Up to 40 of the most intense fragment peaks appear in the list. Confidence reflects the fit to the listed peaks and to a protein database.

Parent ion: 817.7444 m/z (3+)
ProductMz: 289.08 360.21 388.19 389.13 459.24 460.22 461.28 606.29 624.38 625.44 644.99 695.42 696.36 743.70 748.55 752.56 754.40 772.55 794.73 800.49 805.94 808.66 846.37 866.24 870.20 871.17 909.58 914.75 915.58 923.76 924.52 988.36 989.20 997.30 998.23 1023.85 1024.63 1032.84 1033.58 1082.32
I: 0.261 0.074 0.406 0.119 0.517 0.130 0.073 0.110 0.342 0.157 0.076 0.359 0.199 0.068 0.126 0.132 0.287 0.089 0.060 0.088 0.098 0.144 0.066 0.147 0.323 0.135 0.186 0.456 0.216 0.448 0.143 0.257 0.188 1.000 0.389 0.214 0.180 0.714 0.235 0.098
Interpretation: (fo)-YPVAFDNINTHIETLAYNSLK
Reliability: high, 85%
Runners-up: none in contention
Modified residues: formylation on the N-terminus
Calculated mass: 2450.2118 Da
Error: -0.2 ppm
Share of listed intensity explained: 71%
Cleavages seen: 11 of 20
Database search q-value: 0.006
Neutral mass: 2450.211 Da
Residues the ladder does not order: N7-I8, N9-T10, H11-E13, T14-L15, Y17-K21
Identified fragments: b2 = 289.08; a3 = 360.21; b3 = 388.19; b3 M+1 = 389.13; b4 = 459.24; b4 M+1 = 460.22; b5 = 606.29; y5 = 624.38; y5 M+1 = 625.44; y11^2+ = 644.99; y6 = 695.42; y6 M+1 = 696.36; y13-H2O^2+ = 743.70; y13^2+ = 752.56; y20^3+ = 754.40; y15^2+ = 866.24; b15-H2O^2+ = 870.20; y8 = 909.58; b16^2+ = 914.75; y16^2+ = 923.76; y17^2+ = 997.30; y18^2+ = 1032.84; y19^2+ = 1082.32

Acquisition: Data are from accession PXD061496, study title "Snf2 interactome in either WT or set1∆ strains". Source species: Saccharomyces cerevisiae. Experimental condition: material: Snf2-GFP affinity purification; extract: GFP nanobody pull-down, in-gel trypsin digest. Enzyme used for proteolysis: trypsin. The mass spectrometer was Orbitrap Fusion. The fragment scans are low resolution (about ±0.5 m/z).